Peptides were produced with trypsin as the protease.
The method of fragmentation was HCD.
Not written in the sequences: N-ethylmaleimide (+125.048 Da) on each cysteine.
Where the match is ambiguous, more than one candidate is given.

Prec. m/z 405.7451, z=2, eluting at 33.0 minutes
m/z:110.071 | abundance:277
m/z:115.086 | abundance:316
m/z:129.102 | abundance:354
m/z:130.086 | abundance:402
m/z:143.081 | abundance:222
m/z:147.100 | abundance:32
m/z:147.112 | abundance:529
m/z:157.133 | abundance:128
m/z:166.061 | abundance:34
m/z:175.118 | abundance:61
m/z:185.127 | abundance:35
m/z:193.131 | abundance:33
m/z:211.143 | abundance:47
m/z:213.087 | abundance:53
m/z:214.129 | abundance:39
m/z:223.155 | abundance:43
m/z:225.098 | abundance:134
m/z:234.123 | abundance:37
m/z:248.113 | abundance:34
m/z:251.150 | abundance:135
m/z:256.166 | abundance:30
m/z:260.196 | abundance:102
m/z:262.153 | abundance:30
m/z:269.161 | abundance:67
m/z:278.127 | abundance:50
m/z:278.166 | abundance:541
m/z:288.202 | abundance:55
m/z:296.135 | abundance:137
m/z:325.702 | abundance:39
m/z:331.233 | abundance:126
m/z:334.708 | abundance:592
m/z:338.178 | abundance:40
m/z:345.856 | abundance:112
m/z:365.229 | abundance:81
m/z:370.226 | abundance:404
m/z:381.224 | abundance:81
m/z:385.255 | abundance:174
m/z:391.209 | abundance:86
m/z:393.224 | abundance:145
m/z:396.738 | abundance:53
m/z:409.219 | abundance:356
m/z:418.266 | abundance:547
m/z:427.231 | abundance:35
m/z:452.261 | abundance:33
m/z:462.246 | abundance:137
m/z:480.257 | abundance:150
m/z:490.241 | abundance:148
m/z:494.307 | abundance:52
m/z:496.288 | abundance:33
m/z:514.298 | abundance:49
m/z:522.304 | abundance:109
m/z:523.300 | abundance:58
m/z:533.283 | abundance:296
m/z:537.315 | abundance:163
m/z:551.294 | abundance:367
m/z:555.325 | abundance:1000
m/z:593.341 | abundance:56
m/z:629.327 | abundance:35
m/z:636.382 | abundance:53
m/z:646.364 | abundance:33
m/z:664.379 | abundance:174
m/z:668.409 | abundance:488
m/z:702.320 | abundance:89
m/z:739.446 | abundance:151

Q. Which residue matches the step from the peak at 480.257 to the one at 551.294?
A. The distance between the peaks is 71.037, which fits the residue mass of alanine (A), 71.037.

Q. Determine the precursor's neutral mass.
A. It is 809.476 Da, since (m/z − 1.00728) × 2 gives that value.

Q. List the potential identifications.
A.
  AAIHSAIK (confidence 0.99)

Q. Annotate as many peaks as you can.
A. 147.112 is y1+ +K, 260.196 is y2+ +I, 331.233 is y3+ +A, 418.266 is y4+ +S, 555.325 is y5+ +H, 278.166 is y5++, 668.409 is y6+ +I, 334.708 is y6++, 739.446 is y7+ +A, 370.226 is y7++, 143.081 is b2+ +AA, 256.166 is b3+ +I, 393.224 is b4+ +H, 480.257 is b5+ +S, 551.294 is b6+ +A, 664.379 is b7+ +I, 129.102 is y1-H2O+, 130.086 is y1-NH3+, 537.315 is y5-H2O+, 269.161 is y5-H2O++, 325.702 is y6-H2O++, 462.246 is b5-H2O+, 533.283 is b6-H2O+, 646.364 is b7-H2O+, 115.086 is a2+, 365.229 is a4+, 452.261 is a5+, 523.300 is a6+, 636.382 is a7+, 396.738 is parent-H2O++, 157.133 is int AI-CO, 185.127 is int AI, 223.155 is int IH-CO, 225.098 is int HS, 251.150 is int IH, 278.127 is int HSA-H2O, 296.135 is int HSA, 409.219 is int AIHS, 110.071 is imm. H

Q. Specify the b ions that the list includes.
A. b2, b3, b4, b5, b6 and b7.

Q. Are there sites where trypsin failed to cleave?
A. No.

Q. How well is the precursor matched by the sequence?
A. Computed m/z 405.7452, giving -0.4 ppm error.

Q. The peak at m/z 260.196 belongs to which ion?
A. It is y2+ at m/z 260.196: the last 2 residues (IK), charge 1+.